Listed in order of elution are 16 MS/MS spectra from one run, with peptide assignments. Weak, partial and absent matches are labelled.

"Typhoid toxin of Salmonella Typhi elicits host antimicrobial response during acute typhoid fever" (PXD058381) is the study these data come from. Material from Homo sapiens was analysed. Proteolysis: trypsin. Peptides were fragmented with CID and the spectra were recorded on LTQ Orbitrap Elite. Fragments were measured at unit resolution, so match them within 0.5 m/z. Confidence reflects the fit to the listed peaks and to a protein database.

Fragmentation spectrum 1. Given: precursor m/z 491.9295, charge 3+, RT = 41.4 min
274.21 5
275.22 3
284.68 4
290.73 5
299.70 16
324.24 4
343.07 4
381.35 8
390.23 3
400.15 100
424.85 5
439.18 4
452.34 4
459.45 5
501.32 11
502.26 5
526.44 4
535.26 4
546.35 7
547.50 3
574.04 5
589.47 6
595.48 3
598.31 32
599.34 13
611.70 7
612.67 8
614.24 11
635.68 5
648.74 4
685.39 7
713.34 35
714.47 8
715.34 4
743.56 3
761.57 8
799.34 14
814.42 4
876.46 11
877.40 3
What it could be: {"[Formyl]-GDKVWVYPPEKK": "40%"}
Marked peaks: b6 (713.34), y5 (598.31), y5(2+) (299.70), y5+i (599.34), b7 (876.46), b5 (614.24), y4 (501.32), b6+i (714.47), y6(2+) (381.35), b7+i (877.40)

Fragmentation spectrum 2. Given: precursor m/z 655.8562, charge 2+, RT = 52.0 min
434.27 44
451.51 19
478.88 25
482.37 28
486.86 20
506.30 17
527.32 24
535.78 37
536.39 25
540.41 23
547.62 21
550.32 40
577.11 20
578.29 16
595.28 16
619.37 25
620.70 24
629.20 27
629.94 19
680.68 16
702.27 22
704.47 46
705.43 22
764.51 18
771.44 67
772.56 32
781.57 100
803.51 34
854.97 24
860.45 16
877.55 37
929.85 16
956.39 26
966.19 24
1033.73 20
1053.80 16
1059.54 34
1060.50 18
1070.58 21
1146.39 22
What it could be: {"[Formyl]-LVNGQSHISLSK": "90%"}
Marked peaks: y7 (771.44), y4 (434.27), b8 (877.55), y10(2+) (535.78), b10-18 (1059.54), y7+i (772.56), y9 (956.39), y9(2+) (478.88), b5 (540.41), y5 (547.62), y10 (1070.58), b10-18+i (1060.50), b7 (764.51), b8-17 (860.45)

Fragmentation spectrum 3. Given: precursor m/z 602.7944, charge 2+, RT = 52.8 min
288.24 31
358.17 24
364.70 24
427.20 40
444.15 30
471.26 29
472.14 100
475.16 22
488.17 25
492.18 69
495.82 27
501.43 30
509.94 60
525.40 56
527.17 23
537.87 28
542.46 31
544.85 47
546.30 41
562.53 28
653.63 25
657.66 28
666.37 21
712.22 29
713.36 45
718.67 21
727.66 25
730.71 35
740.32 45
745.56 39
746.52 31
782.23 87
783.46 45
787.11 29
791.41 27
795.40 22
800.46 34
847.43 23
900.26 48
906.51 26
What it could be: none found

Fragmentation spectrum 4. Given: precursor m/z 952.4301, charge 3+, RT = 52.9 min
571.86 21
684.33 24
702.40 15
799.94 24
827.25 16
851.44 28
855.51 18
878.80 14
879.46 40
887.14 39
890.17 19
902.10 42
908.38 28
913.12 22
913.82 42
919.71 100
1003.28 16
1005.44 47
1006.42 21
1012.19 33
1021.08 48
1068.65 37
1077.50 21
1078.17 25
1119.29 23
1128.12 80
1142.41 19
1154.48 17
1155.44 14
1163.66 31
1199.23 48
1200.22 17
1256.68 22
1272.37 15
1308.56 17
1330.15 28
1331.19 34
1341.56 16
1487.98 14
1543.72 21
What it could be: {"VPFDAATLHTSTAMAAQHGMD[Dehydrated]DDGTGQK": "10%", "VPFDAATLHTSTAMAAQHGMDDD[Dehydrated]GTGQK": "10%", "VPFDAATLHTSTAMAAQHGMDD[Dehydrated]DGTGQK": "10%", "VPFDAATLHTSTAMAAQHGMDDDGT[Dehydrated]GQK": "5%"}
The fragments leave the site open.
Marked peaks (first sequence): y27(3+) (919.71), y22(2+) (1128.12), y20(2+) (1021.08), y24(2+) (1199.23), y10 (1005.44), y18(2+) (902.10), y26(3+) (887.14), b21(2+) (1068.65), y23(2+) (1163.66), y26(2+) (1330.15), b7-18 (684.33), y24(3+) (799.94), y25(2+) (1256.68), y21(2+) (1077.50), y11(2+) (571.86), y10+i (1006.42), y15 (1543.72), y11 (1142.41), y23-18(2+) (1154.48), y13 (1341.56), b7 (702.40)

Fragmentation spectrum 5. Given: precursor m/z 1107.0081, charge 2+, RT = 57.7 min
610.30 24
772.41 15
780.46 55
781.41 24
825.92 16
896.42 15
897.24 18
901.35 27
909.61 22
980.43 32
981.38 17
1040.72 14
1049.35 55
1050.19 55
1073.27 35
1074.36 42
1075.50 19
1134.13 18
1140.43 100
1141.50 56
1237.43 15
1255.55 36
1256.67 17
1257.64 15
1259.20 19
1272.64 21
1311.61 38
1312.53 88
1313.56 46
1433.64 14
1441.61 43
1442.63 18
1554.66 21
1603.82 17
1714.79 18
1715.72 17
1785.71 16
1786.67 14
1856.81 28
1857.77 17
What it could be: {"DKLAAC[Carbamidomethyl]LEGN[Deamidated]C[Carbamidomethyl]AEGLGTNYR": "90%"}
Marked peaks: y10 (1140.43), y12 (1312.53), y10+i (1141.50), y19(2+) (1049.35), y7 (780.46), y12+i (1313.56), y13 (1441.61), y11 (1255.55), b10 (1073.27), y9 (980.43), y17 (1856.81), b8 (901.35), y7+i (781.41), y5 (610.30), y8 (909.61), y14 (1554.66), y15 (1714.79), y13+i (1442.63), y11+i (1256.67), y9+i (981.38), b15 (1603.82), y15+i (1715.72), y16 (1785.71), b7 (772.41), y11-18 (1237.43), y16+i (1786.67), b13 (1433.64), y19-18(2+) (1040.72)

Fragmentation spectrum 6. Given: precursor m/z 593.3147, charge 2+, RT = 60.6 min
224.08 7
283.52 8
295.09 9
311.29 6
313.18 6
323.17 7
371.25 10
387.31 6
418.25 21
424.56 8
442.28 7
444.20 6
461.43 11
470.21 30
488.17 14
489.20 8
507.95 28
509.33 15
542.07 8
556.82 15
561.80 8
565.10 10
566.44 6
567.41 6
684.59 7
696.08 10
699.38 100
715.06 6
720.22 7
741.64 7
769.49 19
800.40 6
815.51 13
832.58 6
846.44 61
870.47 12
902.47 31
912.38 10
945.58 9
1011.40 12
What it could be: {"[Formyl]-AAISGENAGLVR": "85%"}
Marked peaks: y9 (902.47), y8 (815.51), b11 (1011.40), b4 (371.25), b10 (912.38), y3 (387.31), y4 (444.20)

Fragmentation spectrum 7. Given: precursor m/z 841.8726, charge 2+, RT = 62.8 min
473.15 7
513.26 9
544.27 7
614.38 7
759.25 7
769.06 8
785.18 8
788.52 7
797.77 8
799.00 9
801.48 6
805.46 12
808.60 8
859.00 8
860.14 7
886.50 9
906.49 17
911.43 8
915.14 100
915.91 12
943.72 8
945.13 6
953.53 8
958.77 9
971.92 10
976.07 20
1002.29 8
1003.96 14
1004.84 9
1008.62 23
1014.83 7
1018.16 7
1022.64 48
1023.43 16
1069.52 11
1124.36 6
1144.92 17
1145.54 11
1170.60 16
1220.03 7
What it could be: {"[Formyl]-AGEQVTYTC[Carbamidomethyl]ATYYK": "35%"}
Marked peaks: y7 (906.49), y9 (1170.60), y6 (805.46), y8 (1069.52), b5 (513.26), b6 (614.38), y6-17 (788.52)

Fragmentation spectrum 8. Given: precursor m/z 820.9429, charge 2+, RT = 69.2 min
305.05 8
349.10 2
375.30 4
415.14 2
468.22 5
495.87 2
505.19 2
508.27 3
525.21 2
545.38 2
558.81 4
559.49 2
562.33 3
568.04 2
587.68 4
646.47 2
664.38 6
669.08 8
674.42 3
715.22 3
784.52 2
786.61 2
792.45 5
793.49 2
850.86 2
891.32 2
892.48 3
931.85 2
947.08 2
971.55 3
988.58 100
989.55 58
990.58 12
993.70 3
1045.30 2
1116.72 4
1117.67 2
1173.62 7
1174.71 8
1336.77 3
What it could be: {"[Formyl]-YIYGKPVQGVAYVR": "85%"}
Marked peaks: y9 (988.58), y9+i (989.55), b2 (305.05), y12(2+) (669.08), y11 (1173.62), y6 (664.38), y7 (792.45), b3 (468.22), y9-17 (971.55), y12 (1336.77), y4 (508.27), y7+i (793.49), b4 (525.21)

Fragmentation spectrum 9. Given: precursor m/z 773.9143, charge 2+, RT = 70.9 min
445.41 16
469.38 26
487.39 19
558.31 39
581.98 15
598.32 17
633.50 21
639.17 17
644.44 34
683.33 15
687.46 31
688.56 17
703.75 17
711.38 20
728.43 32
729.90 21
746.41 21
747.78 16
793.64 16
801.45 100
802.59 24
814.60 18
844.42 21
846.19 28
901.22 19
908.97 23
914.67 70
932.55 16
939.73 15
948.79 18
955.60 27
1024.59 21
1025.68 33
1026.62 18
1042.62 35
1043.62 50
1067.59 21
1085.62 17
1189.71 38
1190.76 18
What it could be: {"[Formyl]-KGGSFQLNELQGLK": "50%", "K[Formyl]GGSFQLNELQGLK": "30%"}
The fragments leave the site open.
Marked peaks (first sequence): y7 (801.45), y8 (914.67), y5 (558.31), y10 (1189.71), y9 (1042.62), b12(2+) (644.44), b7-18 (728.43), y6 (687.46), y7+i (802.59), y9-18 (1024.59), b7 (746.41), y10+i (1190.76), y11(2+) (639.17), y6+i (688.56), b10-17 (1085.62), y4 (445.41)

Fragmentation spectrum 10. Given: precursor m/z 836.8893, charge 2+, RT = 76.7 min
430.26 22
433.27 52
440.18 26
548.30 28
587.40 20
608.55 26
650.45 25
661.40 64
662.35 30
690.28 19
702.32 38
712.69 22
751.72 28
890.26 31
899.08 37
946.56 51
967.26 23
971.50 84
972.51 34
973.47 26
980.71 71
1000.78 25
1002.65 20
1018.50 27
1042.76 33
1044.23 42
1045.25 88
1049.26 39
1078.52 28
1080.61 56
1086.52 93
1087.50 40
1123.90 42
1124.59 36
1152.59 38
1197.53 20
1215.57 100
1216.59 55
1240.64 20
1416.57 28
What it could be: {"[Formyl]-KTSLEDFYLDEER": "35%", "KTS[Formyl]LEDFYLDEER": "30%", "KT[Formyl]SLEDFYLDEER": "15%"}
The fragments leave the site open.
Marked peaks (first sequence): y9 (1215.57), y8 (1086.52), y7 (971.50), y5 (661.40), y9+i (1216.59), y3 (433.27), y8+i (1087.50), b6 (702.32), y7+i (972.51), y5+i (662.35), y4 (548.30), y9(2+) (608.55), b4-18 (440.18), a4 (430.26), b5 (587.40), b10 (1240.64), y9-18 (1197.53)

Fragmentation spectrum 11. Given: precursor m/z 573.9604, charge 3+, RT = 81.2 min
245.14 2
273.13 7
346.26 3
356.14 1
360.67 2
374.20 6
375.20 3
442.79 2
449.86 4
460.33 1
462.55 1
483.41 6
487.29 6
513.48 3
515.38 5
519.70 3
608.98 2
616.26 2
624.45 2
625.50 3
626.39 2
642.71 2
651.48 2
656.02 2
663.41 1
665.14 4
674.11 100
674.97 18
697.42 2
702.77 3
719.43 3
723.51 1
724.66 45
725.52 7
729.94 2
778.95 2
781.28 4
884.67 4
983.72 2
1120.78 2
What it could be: {"[Formyl]-MLTPEHVFIHPGWK": "80%"}
Marked peaks: y11(2+) (674.11), y12(2+) (724.66), b2 (273.13), y4 (487.29), b3 (374.20), y10(2+) (625.50), a3 (346.26), a2 (245.14), y7(2+) (442.79)

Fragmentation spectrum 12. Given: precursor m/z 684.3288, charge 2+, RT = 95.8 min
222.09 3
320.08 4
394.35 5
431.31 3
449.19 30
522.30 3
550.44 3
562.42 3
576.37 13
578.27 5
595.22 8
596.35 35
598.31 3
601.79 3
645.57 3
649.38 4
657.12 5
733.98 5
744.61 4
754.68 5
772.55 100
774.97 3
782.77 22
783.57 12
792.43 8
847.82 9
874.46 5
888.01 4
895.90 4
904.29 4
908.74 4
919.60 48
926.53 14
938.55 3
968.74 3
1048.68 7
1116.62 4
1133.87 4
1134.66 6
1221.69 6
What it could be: {"[Formyl]-GSFEFPVGDAVSK": "85%"}
Marked peaks: y8 (772.55), y9 (919.60), b5 (596.35), b4 (449.19), y6 (576.37), b7 (792.43), y10 (1048.68), b12 (1221.69), b11 (1134.66), b5-18 (578.27), b11-18 (1116.62), b3 (320.08), y11(2+) (598.31), b4-18 (431.31)

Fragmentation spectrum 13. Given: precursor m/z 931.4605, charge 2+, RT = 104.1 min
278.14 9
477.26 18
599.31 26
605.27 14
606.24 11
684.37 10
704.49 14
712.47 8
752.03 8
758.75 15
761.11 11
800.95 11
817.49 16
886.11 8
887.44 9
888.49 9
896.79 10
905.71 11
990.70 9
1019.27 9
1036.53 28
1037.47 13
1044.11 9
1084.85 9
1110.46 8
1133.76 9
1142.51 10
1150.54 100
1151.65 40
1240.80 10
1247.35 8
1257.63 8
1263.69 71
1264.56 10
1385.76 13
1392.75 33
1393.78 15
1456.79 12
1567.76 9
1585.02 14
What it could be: {"LDLQEINNW[Dioxidation]VQAQMK": "90%"}
Marked peaks: y9 (1150.54), y10 (1263.69), y9+i (1151.65), y11 (1392.75), y8 (1036.53), b5 (599.31), y4 (477.26), y13(2+) (817.49), y11+i (1393.78), y6 (704.49), y5 (605.27), b11 (1385.76), y8+i (1037.47), b12 (1456.79), y12(2+) (761.11), a6 (684.37), y10+i (1264.56), y2 (278.14), b13-17 (1567.76), b6 (712.47), b10 (1257.63), y12-18(2+) (752.03)

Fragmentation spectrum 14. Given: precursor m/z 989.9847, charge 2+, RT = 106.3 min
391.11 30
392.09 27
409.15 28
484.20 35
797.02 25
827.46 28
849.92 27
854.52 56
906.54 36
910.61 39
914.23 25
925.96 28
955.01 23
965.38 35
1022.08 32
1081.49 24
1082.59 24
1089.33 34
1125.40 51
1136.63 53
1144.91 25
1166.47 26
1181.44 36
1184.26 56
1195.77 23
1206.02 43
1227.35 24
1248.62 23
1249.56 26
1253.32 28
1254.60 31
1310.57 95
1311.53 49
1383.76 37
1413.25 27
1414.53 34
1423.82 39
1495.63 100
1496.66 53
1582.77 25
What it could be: {"ELT[Dehydrated]TEIDNNIEQISSYK": "55%", "E[Dehydrated]LTTEIDNNIEQISSYK": "20%", "ELTT[Dehydrated]EIDNNIEQISSYK": "10%"}
The fragments leave the site open.
Marked peaks (first sequence): b13 (1495.63), y11 (1310.57), y7 (854.52), b13+i (1496.66), b10 (1125.40), y11+i (1311.53), y12 (1423.82), y4 (484.20), b11 (1254.60), y14(2+) (827.46), b4-18 (409.15), y16(2+) (925.96), b14 (1582.77), y9 (1081.49), y10 (1195.77)

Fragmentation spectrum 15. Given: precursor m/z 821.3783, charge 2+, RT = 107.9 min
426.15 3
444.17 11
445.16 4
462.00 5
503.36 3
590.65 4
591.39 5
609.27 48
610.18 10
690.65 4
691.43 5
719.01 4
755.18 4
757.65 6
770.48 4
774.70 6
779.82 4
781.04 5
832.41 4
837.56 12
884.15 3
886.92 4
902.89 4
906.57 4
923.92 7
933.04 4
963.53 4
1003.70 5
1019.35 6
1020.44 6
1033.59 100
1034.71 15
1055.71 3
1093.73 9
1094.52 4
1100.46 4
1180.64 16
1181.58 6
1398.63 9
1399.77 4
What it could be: {"[Formyl]-MTSNFPVDLSDYPK": "35%"}
Marked peaks: y9 (1033.59), b5 or y5 (609.27), y10 (1180.64), y9+i (1034.71), y7 (837.56), b4-18 (444.17), b12 (1398.63), y10+i (1181.58), y12(2+) (691.43), b12+i (1399.77)

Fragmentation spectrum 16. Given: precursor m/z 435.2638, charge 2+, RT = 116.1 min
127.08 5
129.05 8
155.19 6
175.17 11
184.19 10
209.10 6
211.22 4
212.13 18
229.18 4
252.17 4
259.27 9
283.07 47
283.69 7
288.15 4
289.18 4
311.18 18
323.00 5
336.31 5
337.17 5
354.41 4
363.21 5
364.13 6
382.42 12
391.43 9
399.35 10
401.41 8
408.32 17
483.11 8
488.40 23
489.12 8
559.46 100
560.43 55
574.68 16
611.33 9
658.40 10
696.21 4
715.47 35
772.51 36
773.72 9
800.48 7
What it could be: {"PGGVASLLR": "99%"}
Marked peaks: y5 (559.46), y8 (772.51), y7 (715.47), y4 (488.40), b3 (212.13), b4 (311.18), y1 (175.17), a3 (184.19), y6 (658.40), y3 (401.41), b2 (155.19), a2 (127.08), y2 (288.15)